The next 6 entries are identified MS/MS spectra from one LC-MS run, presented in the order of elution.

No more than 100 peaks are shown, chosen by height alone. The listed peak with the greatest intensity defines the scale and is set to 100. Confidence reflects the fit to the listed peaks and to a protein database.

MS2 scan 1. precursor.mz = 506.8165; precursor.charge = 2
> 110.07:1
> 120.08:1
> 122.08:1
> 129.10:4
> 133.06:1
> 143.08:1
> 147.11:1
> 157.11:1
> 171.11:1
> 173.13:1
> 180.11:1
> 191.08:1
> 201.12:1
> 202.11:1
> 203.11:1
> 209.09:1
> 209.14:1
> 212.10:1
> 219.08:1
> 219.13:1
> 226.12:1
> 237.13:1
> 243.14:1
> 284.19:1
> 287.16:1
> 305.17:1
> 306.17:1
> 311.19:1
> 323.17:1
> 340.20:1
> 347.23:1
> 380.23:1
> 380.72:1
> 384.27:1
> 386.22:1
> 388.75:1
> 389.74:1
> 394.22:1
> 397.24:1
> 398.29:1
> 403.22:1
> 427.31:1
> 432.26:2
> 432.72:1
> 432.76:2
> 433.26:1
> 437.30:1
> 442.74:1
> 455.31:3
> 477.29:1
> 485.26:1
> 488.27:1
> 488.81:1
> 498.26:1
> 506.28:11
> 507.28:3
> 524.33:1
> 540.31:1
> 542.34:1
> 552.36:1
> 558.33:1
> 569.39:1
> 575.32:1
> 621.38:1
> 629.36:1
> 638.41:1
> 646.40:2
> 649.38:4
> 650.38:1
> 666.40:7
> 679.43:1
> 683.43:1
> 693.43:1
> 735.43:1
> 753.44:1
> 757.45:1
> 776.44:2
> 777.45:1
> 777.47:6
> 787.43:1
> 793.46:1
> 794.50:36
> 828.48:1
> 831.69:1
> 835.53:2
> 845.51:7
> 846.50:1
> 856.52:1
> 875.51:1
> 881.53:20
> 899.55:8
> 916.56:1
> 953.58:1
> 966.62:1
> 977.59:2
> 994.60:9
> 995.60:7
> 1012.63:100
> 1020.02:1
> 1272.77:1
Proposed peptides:
1. RVKAPNKSL (prob. 99%)
Modifications: none
Marked peaks: 201.12: y2-H2O, 219.13: y2, 340.20: internal PNK, 347.23: y3, 384.27: b3, 388.75: b7-H2O^2, 427.31: a4, 432.26: b8-H2O^2, 432.76: b8-NH3^2, 433.26: b8-NH3^2 M+1, 437.30: b4-H2O, 455.31: b4, 540.31: y5-H2O, 552.36: b5, 558.33: y5, 629.36: y6, 638.41: a6, 649.38: b6-NH3, 650.38: b6-NH3 M+1, 666.40: b6, 757.45: y7, 777.47: b7-NH3, 794.50: b7, 856.52: y8, 881.53: b8, 1012.63: parent

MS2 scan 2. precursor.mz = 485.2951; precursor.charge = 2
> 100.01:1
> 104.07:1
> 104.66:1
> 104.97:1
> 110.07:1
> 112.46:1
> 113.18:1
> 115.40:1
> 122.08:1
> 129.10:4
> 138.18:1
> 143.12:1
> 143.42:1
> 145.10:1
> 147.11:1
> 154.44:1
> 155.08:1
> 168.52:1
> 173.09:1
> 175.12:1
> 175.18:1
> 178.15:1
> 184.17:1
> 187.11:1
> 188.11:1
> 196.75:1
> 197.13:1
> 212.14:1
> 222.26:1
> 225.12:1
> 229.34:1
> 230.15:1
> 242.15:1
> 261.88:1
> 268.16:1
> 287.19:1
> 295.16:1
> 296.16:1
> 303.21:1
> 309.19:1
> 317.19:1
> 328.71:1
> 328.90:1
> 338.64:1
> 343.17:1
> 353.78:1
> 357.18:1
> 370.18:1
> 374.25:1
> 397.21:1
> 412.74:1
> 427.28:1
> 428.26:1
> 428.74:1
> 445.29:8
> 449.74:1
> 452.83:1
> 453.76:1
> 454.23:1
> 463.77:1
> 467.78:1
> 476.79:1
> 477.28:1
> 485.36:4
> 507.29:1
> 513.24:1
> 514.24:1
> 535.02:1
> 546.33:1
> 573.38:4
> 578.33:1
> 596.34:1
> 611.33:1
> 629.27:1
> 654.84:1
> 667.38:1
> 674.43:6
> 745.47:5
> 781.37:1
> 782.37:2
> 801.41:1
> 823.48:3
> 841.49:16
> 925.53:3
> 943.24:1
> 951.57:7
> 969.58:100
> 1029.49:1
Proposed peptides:
1. [-17.0265]-QLATKAARK (prob. 99%)
Modifications: cyclisation to pyroglutamate on the N-terminus
Marked peaks: 129.10: y1-H2O, 147.11: y1, 197.13: a2, 225.12: b2, 268.16: a3, 287.19: y5^2, 296.16: b3, 303.21: y2, 328.71: y6-H2O^2, 374.25: y3, 397.21: b4, 427.28: y4-H2O, 428.26: y4-NH3, 445.29: y4, 507.29: b5-H2O, 573.38: y5, 578.33: b6-H2O, 596.34: b6, 667.38: b7, 674.43: y6, 745.47: y7, 823.48: b8, 969.58: parent

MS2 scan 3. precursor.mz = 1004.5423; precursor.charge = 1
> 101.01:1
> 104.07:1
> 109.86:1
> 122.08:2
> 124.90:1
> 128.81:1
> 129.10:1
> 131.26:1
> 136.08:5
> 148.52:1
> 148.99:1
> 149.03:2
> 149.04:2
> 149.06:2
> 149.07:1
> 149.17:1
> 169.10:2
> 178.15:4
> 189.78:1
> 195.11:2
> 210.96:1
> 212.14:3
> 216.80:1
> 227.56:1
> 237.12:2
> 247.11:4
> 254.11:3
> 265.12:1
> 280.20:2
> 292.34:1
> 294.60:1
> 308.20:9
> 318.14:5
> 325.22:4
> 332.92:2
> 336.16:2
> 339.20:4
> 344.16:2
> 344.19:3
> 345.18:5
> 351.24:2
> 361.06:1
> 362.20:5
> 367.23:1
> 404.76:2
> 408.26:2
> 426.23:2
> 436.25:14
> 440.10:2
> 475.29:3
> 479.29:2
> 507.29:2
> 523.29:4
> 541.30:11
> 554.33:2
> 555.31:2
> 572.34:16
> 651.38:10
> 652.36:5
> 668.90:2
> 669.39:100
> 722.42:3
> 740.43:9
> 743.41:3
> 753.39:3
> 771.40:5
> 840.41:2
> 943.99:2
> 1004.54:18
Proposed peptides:
1. YTAPPLQSK (prob. 99%)
Modifications: none
Marked peaks: 129.10: y1-H2O, 136.08: imm Y, 169.10: internal AP, 195.11: internal PP, 237.12: a2, 265.12: b2, 308.20: internal PPL, 336.16: b3, 339.20: internal PLQ, 344.19: y3-H2O, 362.20: y3, 426.23: internal PLQS, 436.25: internal PPLQ, 475.29: y4, 523.29: internal PPLQS, 554.33: y5-H2O, 555.31: y5-NH3, 572.34: y5, 651.38: y6-H2O, 652.36: y6-NH3, 669.39: y6, 722.42: y7-H2O, 740.43: y7, 743.41: a7, 753.39: b7-H2O, 771.40: b7, 1004.54: parent

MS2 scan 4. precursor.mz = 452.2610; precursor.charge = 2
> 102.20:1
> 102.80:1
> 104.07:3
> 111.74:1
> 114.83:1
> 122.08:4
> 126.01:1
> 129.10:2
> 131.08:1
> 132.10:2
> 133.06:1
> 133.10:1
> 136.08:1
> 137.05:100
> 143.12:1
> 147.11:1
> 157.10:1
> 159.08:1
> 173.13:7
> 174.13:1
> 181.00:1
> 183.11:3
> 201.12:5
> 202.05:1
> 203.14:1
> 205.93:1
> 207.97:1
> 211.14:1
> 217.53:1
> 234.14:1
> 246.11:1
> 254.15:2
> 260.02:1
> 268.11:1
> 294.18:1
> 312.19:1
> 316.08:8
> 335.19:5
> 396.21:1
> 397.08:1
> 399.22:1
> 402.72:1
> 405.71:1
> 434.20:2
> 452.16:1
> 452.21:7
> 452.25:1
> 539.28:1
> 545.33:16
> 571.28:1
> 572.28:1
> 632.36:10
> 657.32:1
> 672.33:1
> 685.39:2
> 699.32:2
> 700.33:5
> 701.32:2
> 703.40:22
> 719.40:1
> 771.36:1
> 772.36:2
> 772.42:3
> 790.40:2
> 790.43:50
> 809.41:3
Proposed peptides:
1. ISASPLTSK (prob. 99%)
Modifications: none
Marked peaks: 129.10: y1-H2O, 131.08: internal SA-CO, 147.11: y1, 159.08: internal SA, 173.13: a2, 174.13: a2 M+1, 183.11: b2-H2O, 201.12: b2, 211.14: internal PL, 234.14: y2, 246.11: internal SAS, 254.15: b3-H2O, 294.18: internal PLT-H2O, 312.19: internal PLT, 335.19: y3, 399.22: internal SPLT, 545.33: y5, 632.36: y6, 685.39: y7-H2O, 703.40: y7, 772.42: y8-H2O, 790.43: y8

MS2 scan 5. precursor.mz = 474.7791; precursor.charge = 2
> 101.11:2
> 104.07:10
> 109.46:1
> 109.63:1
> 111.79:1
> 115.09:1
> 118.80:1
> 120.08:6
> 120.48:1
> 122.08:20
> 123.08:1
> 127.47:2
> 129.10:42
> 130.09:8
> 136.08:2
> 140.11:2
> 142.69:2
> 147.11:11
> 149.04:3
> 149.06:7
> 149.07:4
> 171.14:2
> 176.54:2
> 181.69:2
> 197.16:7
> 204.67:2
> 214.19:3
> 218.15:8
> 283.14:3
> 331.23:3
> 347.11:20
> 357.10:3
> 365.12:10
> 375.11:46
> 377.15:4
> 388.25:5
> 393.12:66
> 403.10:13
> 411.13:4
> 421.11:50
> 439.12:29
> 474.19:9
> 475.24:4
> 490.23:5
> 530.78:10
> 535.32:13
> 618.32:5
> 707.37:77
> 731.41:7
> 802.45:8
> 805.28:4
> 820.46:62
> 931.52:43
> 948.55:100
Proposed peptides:
1. KIGDFGLAK (prob. 99%)
Modifications: none
Marked peaks: 101.11: a1, 120.08: imm F, 129.10: y1-H2O, 130.09: y1-NH3, 147.11: y1, 214.19: a2, 218.15: y2, 331.23: y3, 377.15: internal GDFG, 388.25: y4, 535.32: y5, 618.32: b6, 707.37: y7, 731.41: b7, 802.45: b8, 820.46: y8, 948.55: parent

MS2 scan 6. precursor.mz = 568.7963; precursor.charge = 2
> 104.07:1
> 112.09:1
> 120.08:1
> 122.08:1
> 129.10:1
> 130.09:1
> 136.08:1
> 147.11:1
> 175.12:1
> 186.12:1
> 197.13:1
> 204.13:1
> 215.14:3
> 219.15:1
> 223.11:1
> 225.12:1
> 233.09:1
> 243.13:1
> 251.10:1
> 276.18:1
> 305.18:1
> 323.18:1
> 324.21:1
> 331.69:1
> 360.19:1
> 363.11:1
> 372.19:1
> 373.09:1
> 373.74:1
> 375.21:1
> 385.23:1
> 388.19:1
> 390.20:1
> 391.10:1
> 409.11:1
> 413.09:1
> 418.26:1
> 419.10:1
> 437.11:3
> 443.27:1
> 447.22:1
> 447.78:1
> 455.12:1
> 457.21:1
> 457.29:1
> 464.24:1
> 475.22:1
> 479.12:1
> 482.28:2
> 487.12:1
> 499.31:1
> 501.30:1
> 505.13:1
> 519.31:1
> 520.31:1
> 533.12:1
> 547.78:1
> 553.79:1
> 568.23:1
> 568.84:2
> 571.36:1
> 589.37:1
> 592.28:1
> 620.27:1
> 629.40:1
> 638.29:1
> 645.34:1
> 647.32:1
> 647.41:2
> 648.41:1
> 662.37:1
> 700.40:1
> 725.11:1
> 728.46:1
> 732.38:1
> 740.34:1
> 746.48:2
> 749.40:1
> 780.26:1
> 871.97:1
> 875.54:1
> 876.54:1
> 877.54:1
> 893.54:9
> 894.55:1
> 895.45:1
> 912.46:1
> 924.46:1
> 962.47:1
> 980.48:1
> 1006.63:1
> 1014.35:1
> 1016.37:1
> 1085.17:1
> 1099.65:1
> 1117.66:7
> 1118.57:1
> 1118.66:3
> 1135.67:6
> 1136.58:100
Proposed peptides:
1. [-17.0265]-QLYSYPARR (prob. 90%)
Modifications: cyclisation to pyroglutamate on the N-terminus
Marked peaks: 112.09: imm R-NH3, 136.08: imm Y, 175.12: y1, 197.13: a2, 225.12: b2, 323.18: y5-NH3^2, 331.69: y5^2, 360.19: a3, 375.21: y6^2, 385.23: y3-NH3, 388.19: b3, 447.22: a4, 457.21: b4-H2O, 475.22: b4, 482.28: y4-NH3, 499.31: y4, 620.27: b5-H2O, 638.29: b5, 645.34: y5-NH3, 662.37: y5, 732.38: y6-NH3, 749.40: y6, 895.45: y7-NH3, 912.46: y7, 962.47: b8, 1136.58: parent

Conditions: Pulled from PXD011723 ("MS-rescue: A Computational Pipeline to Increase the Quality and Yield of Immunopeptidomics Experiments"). The sample analysed here came from Homo sapiens. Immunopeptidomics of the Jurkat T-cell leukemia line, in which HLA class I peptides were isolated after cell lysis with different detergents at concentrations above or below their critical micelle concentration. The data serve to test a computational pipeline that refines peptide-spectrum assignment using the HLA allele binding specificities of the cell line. Detergent lysis, W6/32 anti-HLA class I immunoprecipitation, acid elution, reversed-phase prefractionation pooled into two fractions (odd/even), nano-UPLC-MS/MS on Orbitrap Fusion Lumos, unspecific cleavage, label-free. The sample: strain: Jurkat; material: cells; health: T-cell acute lymphoblastic leukemia; treatment: lysis with sodium deoxycholate; dose: 0.25% (w/v); extract: HLA class I immunoprecipitation (W6/32); fraction: pooled odd fractions. The peptides were not produced by a protease digestion step. Recorded on Orbitrap Fusion Lumos.